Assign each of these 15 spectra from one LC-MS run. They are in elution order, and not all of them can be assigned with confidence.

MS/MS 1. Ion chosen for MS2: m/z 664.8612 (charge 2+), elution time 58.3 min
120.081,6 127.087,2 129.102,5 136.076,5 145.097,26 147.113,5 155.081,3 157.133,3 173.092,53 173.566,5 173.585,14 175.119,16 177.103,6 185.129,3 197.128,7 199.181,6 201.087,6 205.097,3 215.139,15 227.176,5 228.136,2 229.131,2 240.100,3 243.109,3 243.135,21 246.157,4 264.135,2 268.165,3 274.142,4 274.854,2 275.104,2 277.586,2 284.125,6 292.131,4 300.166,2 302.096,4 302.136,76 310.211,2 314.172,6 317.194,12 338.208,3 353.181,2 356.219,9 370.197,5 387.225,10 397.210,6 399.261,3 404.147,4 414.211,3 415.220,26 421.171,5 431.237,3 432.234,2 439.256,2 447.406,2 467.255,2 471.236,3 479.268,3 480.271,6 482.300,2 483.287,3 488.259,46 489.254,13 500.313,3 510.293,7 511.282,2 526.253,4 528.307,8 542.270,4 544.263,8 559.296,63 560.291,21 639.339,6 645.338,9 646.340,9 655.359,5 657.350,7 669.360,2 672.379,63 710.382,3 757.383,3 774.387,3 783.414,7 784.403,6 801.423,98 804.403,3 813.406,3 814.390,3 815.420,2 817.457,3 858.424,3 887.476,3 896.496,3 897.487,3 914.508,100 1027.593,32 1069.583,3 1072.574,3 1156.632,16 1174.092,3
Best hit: TAEILELAGNAAR
Match confidence: very strong, 99%
Other contenders: none close
Modified residues: none
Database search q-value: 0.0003
Assignments: a2 at 145.097; b2-H2O at 155.081; internal LA-CO at 157.133; b2 at 173.092; y1 at 175.119; internal LA at 185.129; internal IL-CO at 199.181; internal AE at 201.087; internal EI-CO at 215.139; internal IL at 227.176; y2-NH3 at 229.131; internal AGN at 243.109; internal EI at 243.135; y2 at 246.157; a3 at 274.142; b3-H2O at 284.125; y3-NH3 at 300.166; b3 at 302.136; internal AEI at 314.172; y3 at 317.194; internal EIL-H2O at 338.208; internal EIL at 356.219; a4 at 387.225; b4-H2O at 397.210; y4-NH3 at 414.211; b4 at 415.220; y4 at 431.237; y5-NH3 at 471.236; y5 at 488.259; b5-H2O at 510.293; b5 at 528.307; y6-NH3 at 542.270; y6 at 559.296; b6-H2O at 639.339; y7-NH3 at 655.359; b6 at 657.350; y7 at 672.379; y8-H2O at 783.414; y8-NH3 at 784.403; y8 at 801.423; y9-H2O at 896.496; y9-NH3 at 897.487; y9 at 914.508; y10 at 1027.593; y11 at 1156.632

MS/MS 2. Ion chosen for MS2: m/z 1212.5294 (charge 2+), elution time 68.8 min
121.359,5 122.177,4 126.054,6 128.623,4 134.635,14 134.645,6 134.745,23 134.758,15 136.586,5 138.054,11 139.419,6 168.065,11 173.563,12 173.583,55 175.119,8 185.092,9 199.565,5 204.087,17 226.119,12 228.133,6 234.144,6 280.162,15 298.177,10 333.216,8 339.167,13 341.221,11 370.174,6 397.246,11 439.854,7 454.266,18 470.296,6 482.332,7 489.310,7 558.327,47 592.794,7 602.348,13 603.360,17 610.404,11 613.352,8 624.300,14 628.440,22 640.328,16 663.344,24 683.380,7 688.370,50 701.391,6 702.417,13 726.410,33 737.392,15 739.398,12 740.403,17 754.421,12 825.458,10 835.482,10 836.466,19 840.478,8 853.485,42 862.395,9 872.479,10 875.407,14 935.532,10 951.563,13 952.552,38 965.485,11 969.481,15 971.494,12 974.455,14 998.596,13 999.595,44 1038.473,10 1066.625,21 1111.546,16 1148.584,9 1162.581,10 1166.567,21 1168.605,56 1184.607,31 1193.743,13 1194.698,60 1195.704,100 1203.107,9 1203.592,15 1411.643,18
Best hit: LLDGDEGPN(deam)TGGMGAYC(mmts)PAPQVSK
Match confidence: moderate, 65%
Other contenders: LLDGDEGPNTGGMGAYC(mmts)PAPQVSK selected as M+1 - very weak, 5%
Deamidation and a 13C precursor both add about 1 Da.
Assignments under the best match: y2 at 234.144; y3 at 333.216; y5 at 558.327; y7 at 726.410; y8 at 875.407; y9 at 1038.473; y14 at 1411.643

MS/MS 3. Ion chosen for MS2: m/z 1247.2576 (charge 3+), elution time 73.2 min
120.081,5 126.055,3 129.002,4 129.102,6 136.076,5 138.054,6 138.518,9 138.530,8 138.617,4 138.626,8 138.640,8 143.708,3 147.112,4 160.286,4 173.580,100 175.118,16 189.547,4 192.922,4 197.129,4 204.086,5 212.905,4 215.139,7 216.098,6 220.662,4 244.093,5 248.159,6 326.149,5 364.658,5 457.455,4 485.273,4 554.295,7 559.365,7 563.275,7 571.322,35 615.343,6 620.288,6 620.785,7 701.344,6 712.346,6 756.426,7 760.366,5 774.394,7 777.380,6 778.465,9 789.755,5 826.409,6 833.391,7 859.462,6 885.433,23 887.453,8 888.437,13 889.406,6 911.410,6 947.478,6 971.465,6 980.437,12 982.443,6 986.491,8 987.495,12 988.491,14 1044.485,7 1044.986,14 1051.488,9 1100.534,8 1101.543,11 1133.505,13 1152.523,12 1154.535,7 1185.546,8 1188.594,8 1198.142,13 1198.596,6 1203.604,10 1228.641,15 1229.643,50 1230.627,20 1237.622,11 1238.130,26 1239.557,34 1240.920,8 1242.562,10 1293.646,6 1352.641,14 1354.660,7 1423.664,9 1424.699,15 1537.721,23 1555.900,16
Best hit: TNNWVNRPPTLMEQYNEINAISTACSSGLKECR
Match confidence: strong, 90%
Other contenders: none close
Modified residues: none
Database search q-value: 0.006
Assignments: Imm-Y at 136.076; y1 at 175.118; y3^2 at 204.086; b2 at 216.098; y7-H2O at 774.394; b13^2 at 777.380; b7 at 885.433; b16-NH3^2 at 971.465; y9 at 982.443; b17^2 at 1044.485; b17^2 isotope at 1044.986; y11 at 1154.535; b11 at 1293.646; y13 at 1354.660; b12 at 1424.699; b28-H2O^2 at 1537.721

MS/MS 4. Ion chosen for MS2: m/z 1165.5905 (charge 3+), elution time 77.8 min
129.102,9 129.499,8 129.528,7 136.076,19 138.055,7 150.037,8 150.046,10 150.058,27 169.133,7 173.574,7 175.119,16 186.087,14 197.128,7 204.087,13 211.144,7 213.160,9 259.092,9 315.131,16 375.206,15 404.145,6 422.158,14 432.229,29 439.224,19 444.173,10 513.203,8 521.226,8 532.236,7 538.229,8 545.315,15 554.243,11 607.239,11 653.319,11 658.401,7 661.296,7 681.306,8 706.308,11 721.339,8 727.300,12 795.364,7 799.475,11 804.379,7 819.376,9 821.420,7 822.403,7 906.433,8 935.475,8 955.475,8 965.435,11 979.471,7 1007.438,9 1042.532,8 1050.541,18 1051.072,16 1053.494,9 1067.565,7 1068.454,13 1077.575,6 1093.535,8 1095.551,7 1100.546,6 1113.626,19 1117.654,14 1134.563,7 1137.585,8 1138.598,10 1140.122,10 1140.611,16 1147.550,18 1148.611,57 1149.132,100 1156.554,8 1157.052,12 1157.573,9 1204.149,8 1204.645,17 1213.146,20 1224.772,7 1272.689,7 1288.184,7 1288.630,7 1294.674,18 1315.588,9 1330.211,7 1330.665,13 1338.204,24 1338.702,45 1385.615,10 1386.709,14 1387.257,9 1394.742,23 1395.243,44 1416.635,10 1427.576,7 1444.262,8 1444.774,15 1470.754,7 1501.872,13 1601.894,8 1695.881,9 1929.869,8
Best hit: GQEEYVLSYEPVN(deam)QQEVNYTRPVIILGPMK
Match confidence: weak, 60%
Other contenders: GQEEYVLSYEPVNQ(deam)QEVNYTRPVIILGPMK - very weak, 25%; GQEEYVLSYEPVNQQ(deam)EVNYTRPVIILGPMK - very weak, 10%
The site of the modification is ambiguous.
Assignments under the best match: y1-H2O at 129.102; Imm-Y at 136.076; b2 at 186.087; b3 at 315.131; y3 at 375.206; internal EEY-H2O at 404.145; internal EEY at 422.158; y4 at 432.229; b4 at 444.173; internal EEYV at 521.226; y5 at 545.315; b5 at 607.239; y6 at 658.401; b6 at 706.308; b7 at 819.376; b8 at 906.433; y18-NH3^2 at 1042.532; y18^2 at 1051.072; y20-H2O^2 at 1140.122; y20-NH3^2 at 1140.611; y20^2 at 1149.132; y21-H2O^2 at 1204.645; y11 at 1224.772; y23^2 at 1338.702; y24-NH3^2 at 1386.709; y24^2 at 1395.243; y25^2 at 1444.774; y13 at 1501.872

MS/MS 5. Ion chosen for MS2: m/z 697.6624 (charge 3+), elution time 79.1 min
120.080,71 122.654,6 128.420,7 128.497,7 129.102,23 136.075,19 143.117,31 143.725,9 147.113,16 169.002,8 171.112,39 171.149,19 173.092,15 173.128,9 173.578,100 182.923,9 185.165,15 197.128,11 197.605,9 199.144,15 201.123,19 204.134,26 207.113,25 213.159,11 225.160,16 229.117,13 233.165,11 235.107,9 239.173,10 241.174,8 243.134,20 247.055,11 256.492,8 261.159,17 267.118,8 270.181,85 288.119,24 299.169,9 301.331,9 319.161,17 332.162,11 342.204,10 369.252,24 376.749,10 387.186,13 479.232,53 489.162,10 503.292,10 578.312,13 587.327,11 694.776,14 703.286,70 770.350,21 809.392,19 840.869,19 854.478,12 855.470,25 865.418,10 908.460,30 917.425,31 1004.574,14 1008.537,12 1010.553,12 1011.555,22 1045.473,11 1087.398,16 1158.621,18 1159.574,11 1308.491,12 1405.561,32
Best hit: GLVVLGFPC(mmts)NQFGHQEN(deam)GK
Match confidence: very strong, 99%
Other contenders: none close
Modified residues: methylthio (MMTS) blocking on C9 and deamidation on N17
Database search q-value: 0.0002
Assignments: Imm-F at 120.080; y1-H2O at 129.102; a2 at 143.117; y1 at 147.113; b2 at 171.112; y2 at 204.134; b3 at 270.181; y3 at 319.161; b4 at 369.252; internal PC(mmts)NQ at 489.162; y12-NH3^2 at 694.776; y12^2 at 703.286; y7 at 770.350; y8 at 917.425; y9 at 1045.473; y11 at 1308.491; y12 at 1405.561

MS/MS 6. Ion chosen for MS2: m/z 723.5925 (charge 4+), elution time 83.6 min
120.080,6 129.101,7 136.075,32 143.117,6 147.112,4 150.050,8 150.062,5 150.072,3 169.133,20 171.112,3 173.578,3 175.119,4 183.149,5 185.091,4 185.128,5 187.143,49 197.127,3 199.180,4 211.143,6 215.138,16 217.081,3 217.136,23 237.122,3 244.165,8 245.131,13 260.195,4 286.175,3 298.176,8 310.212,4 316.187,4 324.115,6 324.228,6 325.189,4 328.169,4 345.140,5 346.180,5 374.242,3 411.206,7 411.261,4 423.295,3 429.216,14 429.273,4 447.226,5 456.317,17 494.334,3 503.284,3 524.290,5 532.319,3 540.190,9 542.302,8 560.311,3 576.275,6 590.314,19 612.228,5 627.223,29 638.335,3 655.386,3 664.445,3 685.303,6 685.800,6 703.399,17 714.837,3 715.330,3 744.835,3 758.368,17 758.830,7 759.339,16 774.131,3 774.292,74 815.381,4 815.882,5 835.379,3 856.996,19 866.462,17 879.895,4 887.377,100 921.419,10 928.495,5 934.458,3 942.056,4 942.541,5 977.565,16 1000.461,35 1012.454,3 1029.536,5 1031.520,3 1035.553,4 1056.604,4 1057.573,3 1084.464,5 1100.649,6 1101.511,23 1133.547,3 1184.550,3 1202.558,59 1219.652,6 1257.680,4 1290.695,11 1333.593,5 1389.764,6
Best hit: LATDKNDPHLC(mmts)DFIETYYLSEQVK selected as M+3
Match confidence: very strong, 99%
Other contenders: none close
Modified residues: methylthio (MMTS) blocking on C11
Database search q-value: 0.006
Assignments: Imm-F at 120.080; y1-H2O at 129.101; Imm-Y at 136.075; y1 at 147.112; b2 at 185.128; b3 at 286.175; y3 at 374.242; y4 at 503.284; y5 at 590.314; b12^2 at 685.303; b12^2 isotope at 685.800; y6 at 703.399; b7 at 758.368; b13^2 at 758.830; b14^2 at 815.381; b14^2 isotope at 815.882; y7 at 866.462; b15^2 at 879.895; b16-H2O^2 at 921.419; y8 at 1029.536; b18-H2O^2 at 1084.464; b20-H2O^2 at 1184.550

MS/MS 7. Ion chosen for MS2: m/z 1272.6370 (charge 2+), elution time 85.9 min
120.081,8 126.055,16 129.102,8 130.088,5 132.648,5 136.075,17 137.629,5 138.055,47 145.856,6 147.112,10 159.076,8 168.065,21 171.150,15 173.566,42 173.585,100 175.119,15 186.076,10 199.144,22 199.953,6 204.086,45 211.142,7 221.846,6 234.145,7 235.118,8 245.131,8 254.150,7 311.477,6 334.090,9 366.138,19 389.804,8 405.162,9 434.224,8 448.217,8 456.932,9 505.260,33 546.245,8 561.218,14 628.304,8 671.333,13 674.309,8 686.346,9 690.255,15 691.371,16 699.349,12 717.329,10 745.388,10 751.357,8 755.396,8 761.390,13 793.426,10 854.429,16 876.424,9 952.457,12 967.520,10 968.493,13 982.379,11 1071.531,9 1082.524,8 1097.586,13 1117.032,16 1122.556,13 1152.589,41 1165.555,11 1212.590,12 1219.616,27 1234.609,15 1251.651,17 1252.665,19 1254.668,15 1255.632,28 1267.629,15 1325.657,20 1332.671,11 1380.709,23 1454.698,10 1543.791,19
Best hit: VVLPC(mmts)SVQEYQVGQLYSVAEASK selected as M+1
Match confidence: strong, 85%
Other contenders: none close
Modified residues: methylthio (MMTS) blocking on C5
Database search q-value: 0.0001
Assignments: y1-H2O at 129.102; y1-NH3 at 130.088; Imm-Y at 136.075; y1 at 147.112; a2 at 171.150; b2 at 199.144; y2 at 234.145; internal PC(mmts)S at 334.090; y4 at 434.224; internal YQVG at 448.217; y5 at 505.260; internal PC(mmts)SVQ at 561.218; internal PC(mmts)SVQE at 690.255; y8 at 854.429; y11 at 1152.589; y12 at 1251.651

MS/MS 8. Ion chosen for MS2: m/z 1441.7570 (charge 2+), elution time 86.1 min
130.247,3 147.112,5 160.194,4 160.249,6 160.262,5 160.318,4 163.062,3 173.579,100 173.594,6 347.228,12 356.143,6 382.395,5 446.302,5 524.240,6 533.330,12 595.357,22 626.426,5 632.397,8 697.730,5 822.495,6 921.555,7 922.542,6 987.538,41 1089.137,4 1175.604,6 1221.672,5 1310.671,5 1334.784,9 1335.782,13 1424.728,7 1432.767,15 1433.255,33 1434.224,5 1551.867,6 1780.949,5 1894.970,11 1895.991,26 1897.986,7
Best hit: RPLIDQVVQ(deam)TALSETQDPEEVSVTVK
Match confidence: weak, 55%
Other contenders: RPLIDQVVQTALSETQ(deam)DPEEVSVTVK - very weak, 20%
The site of the modification is ambiguous.
Assignments under the best match: y1 at 147.112; y3 at 347.228; y4 at 446.302; y5 at 533.330; b5 at 595.357; y6 at 632.397; b7 at 822.495; b8 at 921.555; y9 at 987.538; b21^2 at 1175.604; b24-NH3^2 at 1310.671; b12 at 1335.782; p-H2O^2 at 1432.767; p-NH3^2 at 1433.255; b14 at 1551.867; b16 at 1780.949; b17 at 1895.991

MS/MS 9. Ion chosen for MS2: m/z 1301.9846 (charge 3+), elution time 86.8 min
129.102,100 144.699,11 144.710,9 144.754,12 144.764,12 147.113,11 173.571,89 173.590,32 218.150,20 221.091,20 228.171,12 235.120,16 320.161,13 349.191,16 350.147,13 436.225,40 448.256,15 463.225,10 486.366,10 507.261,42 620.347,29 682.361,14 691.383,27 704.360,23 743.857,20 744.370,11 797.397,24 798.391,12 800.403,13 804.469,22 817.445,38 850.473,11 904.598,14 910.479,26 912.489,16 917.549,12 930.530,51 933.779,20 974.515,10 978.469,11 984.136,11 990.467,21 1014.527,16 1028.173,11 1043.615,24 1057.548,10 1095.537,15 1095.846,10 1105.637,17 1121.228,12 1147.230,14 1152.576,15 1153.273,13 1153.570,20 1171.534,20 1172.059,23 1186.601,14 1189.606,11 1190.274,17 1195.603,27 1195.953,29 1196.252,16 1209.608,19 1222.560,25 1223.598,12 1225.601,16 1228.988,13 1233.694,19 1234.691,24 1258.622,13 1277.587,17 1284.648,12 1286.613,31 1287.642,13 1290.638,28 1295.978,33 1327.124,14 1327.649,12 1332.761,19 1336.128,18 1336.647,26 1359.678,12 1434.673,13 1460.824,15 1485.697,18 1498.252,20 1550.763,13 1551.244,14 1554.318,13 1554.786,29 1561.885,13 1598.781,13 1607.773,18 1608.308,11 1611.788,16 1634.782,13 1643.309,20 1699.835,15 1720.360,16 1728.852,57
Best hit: YGVKPHDIFEANDLFEN(deam)TNHTQVQSTLLALASMAK
Match confidence: weak, 40%
Other contenders: YGVKPHDIFEANDLFENTN(deam)HTQVQSTLLALASMAK - very weak, 35%
The site of the modification is ambiguous.
Assignments under the best match: y1-H2O at 129.102; y1 at 147.113; y2 at 218.150; b2 at 221.091; internal VK at 228.171; internal PH at 235.120; b3 at 320.161; y3 at 349.191; internal PHD at 350.147; y4 at 436.225; b4 at 448.256; y5 at 507.261; y6 at 620.347; b6 at 682.361; y7 at 691.383; b13^2 at 743.857; b7 at 797.397; b14^2 at 800.403; y8 at 804.469; b8 at 910.479; y9 at 917.549; b9 at 1057.548; y11 at 1105.637; b20^2 at 1172.059; b10 at 1186.601; y32^3 at 1195.603; y22^2 at 1209.608; b21^2 at 1222.560; y12 at 1233.694; y12 isotope at 1234.691; y23-NH3^2 at 1258.622; b22-H2O^2 at 1277.587; b22^2 at 1286.613; p-H2O^3 at 1295.978; b23-H2O^2 at 1327.124; y13 at 1332.761; b23^2 at 1336.128; y25^2 at 1359.678; b25-H2O^2 at 1434.673; y14 at 1460.824; b26-NH3^2 at 1485.697; b27^2 at 1550.763; y15 at 1561.885; b28-NH3^2 at 1598.781; y29^2 at 1611.788; y31-NH3^2 at 1720.360; y31^2 at 1728.852

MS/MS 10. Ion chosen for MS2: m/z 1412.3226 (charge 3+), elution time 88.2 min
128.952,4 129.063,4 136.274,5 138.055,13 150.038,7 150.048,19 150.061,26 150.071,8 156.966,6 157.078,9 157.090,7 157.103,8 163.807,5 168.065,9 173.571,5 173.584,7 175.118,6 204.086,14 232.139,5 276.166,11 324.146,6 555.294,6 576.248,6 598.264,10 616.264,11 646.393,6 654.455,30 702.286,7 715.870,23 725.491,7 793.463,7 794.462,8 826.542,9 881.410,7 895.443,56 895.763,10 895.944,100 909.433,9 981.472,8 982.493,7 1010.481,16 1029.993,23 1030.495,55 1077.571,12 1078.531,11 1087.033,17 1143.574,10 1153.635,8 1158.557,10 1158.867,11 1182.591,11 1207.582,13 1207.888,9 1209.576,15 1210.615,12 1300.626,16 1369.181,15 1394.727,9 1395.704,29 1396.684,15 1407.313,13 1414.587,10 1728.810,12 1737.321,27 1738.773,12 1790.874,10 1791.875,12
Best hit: SNTGGQAFPQC(mmts)VFDHWQILPGDPFDN(deam)SSRPSQVVAETR
Match confidence: very weak, 25%
Other contenders: SNTGGQAFPQC(mmts)VFDHWQILPGDPFDNSSRPSQ(deam)VVAETR - very weak, 10%
The site of the modification is ambiguous.
Assignments under the best match: y1 at 175.118; y2 at 276.166; b7-H2O at 598.264; b7 at 616.264; y16^2 at 895.944; y19^2 at 1030.495; y20-NH3^2 at 1078.531; y20^2 at 1087.033; y21^2 at 1143.574; y22^2 at 1207.582; y23^2 at 1300.626; y24^2 at 1369.181; y16 at 1790.874; y16 isotope at 1791.875

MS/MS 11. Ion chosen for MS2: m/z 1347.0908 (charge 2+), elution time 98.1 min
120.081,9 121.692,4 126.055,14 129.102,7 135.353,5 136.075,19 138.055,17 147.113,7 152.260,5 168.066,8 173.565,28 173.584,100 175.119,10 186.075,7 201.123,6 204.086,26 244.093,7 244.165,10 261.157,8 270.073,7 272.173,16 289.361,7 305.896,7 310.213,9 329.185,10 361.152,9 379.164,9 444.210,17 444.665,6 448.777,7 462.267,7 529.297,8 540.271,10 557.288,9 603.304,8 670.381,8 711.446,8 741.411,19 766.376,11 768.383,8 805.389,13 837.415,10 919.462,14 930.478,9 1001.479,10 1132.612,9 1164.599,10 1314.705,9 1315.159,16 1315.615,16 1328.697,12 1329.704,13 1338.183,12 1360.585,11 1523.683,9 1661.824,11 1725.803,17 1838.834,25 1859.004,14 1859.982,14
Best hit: YTNLSYIGEGAYGMVC(mmts)SAYDNLNK selected as M+1
Match confidence: strong, 90%
Other contenders: none close
Modified residues: methylthio (MMTS) blocking on C16
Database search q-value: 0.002
Assignments: y1-H2O at 129.102; Imm-Y at 136.075; y1 at 147.113; y2 at 261.157; b3-H2O at 361.152; b3 at 379.164; y6 at 766.376; y7 at 837.415; y12 at 1360.585

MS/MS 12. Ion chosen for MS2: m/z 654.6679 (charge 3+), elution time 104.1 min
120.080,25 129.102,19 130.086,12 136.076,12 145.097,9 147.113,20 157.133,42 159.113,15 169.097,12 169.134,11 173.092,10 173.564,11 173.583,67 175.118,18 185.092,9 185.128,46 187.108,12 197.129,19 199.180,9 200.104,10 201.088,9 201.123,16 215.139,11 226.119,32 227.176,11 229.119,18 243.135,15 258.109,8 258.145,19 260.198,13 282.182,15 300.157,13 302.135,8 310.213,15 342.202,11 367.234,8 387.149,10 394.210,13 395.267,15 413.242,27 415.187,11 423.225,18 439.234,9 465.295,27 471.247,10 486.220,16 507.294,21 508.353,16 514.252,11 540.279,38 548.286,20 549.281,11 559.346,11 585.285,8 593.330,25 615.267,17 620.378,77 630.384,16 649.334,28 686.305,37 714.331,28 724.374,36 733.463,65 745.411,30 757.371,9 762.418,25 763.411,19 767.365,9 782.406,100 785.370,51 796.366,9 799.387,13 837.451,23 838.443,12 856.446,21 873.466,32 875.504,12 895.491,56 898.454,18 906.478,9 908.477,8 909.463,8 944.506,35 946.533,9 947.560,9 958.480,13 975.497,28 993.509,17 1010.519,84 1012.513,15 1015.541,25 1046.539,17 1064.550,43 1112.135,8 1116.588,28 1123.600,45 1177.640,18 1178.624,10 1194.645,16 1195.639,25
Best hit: VPSTEAEALASS(-h2o)LMGLFEK
Match confidence: moderate, 65%
Other contenders: VPSTEAEALAS(-h2o)SLMGLFEK - very weak, 20%
The site of the modification is ambiguous.
Assignments under the best match: Imm-F at 120.080; y1-H2O at 129.102; y1-NH3 at 130.086; y1 at 147.113; a2 at 169.134; b2 at 197.129; y2-H2O at 258.145; internal TEA at 302.135; y3 at 423.225; internal PSTEA at 486.220; b5 at 514.252; b6 at 585.285; y5 at 593.330; internal PSTEAE at 615.267; b7 at 714.331; y6 at 724.374; a8 at 757.371; b8-H2O at 767.365; b8 at 785.370; y7 at 837.451; b9 at 898.454; y8 at 906.478; y9-H2O at 975.497; y9 at 993.509; y10-H2O at 1046.539; y10 at 1064.550; y11 at 1177.640

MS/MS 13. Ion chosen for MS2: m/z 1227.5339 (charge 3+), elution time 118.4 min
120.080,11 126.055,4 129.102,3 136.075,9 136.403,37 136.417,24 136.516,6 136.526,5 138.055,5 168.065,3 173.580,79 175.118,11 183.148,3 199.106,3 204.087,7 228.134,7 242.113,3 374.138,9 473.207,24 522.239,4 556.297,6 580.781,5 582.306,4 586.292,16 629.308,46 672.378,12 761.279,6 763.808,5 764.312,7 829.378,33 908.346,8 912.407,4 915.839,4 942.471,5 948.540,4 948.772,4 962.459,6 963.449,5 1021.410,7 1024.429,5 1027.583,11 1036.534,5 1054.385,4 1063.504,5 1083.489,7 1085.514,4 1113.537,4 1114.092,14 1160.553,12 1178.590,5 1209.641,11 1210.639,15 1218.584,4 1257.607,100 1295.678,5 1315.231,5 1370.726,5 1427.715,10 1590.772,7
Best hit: AAGDDEAMFIDENFC(mmts)TALEYGLPPTAGWGMGIDR selected as M+1
Match confidence: strong, 90%
Other contenders: none close
Modified residues: methylthio (MMTS) blocking on C15
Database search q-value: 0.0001
Assignments: Imm-F at 120.080; Imm-Y at 136.075; y1 at 175.118; y11^2 at 580.781; y12^2 at 629.308; b8 at 761.279; b9 at 908.346; y9 at 962.459; y10 at 1063.504; y11 at 1160.553; y12 at 1257.607; y14 at 1427.715; y15 at 1590.772

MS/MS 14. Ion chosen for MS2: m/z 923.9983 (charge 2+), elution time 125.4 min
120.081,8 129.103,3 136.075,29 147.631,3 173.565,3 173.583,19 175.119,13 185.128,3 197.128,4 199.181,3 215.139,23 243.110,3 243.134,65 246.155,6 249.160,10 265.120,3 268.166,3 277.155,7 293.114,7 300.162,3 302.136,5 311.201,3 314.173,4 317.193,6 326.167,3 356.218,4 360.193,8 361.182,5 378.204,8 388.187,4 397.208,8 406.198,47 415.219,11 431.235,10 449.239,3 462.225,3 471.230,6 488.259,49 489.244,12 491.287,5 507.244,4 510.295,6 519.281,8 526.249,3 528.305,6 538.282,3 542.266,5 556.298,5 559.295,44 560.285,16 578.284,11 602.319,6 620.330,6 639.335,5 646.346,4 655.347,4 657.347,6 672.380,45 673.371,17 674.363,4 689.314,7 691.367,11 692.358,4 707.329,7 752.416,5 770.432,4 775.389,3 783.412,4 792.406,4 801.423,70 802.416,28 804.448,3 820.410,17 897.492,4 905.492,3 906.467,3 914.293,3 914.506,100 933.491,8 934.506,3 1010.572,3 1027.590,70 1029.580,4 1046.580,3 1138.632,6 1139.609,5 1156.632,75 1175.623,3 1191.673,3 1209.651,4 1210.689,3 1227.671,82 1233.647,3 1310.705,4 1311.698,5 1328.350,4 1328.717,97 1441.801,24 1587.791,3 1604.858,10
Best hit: LEYLTAEILELAGNAAR
Match confidence: very strong, 99%
Other contenders: none close
Modified residues: none
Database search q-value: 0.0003
Assignments: Imm-Y at 136.075; y1 at 175.119; internal LA at 185.128; a2 at 215.139; internal AGN at 243.110; b2 at 243.134; y2 at 246.155; internal YL-CO at 249.160; internal EY-CO at 265.120; internal YL at 277.155; internal EY at 293.114; internal TAE at 302.136; internal AEI at 314.173; y3 at 317.193; internal EIL at 356.218; a3 at 378.204; b3-H2O at 388.187; b3 at 406.198; internal LTAE at 415.219; y4 at 431.235; y9-NH3^2 at 449.239; y5-NH3 at 471.230; y5 at 488.259; a4 at 491.287; internal EYLT at 507.244; b4 at 519.281; y6-NH3 at 542.266; y6 at 559.295; b5-H2O at 602.319; b5 at 620.330; y7-NH3 at 655.347; y7 at 672.380; b6 at 691.367; y8-H2O at 783.412; y8 at 801.423; b7 at 820.410; y9 at 914.506; b8 at 933.491; y10-NH3 at 1010.572; y10 at 1027.590; b9 at 1046.580; y11-H2O at 1138.632; y11-NH3 at 1139.609; y11 at 1156.632; b10 at 1175.623; y12-H2O at 1209.651; y12 at 1227.671; y13-H2O at 1310.705; y13-NH3 at 1311.698; y13 at 1328.717; y14 at 1441.801; y15 at 1604.858

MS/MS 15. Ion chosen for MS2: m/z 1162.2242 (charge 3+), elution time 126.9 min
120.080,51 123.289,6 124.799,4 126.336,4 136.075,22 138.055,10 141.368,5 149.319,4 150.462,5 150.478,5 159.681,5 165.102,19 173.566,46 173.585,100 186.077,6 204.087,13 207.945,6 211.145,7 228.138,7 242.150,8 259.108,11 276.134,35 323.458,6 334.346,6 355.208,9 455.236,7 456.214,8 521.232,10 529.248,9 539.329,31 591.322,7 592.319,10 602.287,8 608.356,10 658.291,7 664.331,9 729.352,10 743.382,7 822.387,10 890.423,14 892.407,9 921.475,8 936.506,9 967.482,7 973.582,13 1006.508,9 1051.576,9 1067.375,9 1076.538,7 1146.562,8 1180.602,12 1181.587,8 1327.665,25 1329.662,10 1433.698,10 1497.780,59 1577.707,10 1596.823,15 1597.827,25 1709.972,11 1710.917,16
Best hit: RNIALRNDAESSGVLYSSAPTYFC(mmts)GQ(deam)TLTFR
Match confidence: very weak, 25%
Other contenders: RNIALRNDAESSGVLYSSAPTYFC(mmts)GQTLTFR selected as M+1 - very weak, 10%
Deamidation and a 13C precursor both add about 1 Da.
Assignments under the best match: Imm-F at 120.080; Imm-Y at 136.075; b4^2 at 228.138; b12^2 at 664.331; b8-NH3 at 936.506; b18^2 at 967.482; b12 at 1327.665; b15 at 1596.823; b15 isotope at 1597.827

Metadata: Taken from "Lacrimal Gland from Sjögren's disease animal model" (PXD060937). Material from Mus musculus was analysed. Experimental condition: material: lacrimal gland; strain: NOR/LtJ (NOD-derived); health: Sjögren's disease model (dry eye); time: 38 weeks of age; extract: urea lysate, S-Trap tryptic digest. Cleaved with trypsin. For these measurements the instrument was Orbitrap Fusion ETD and fragmentation was done by HCD.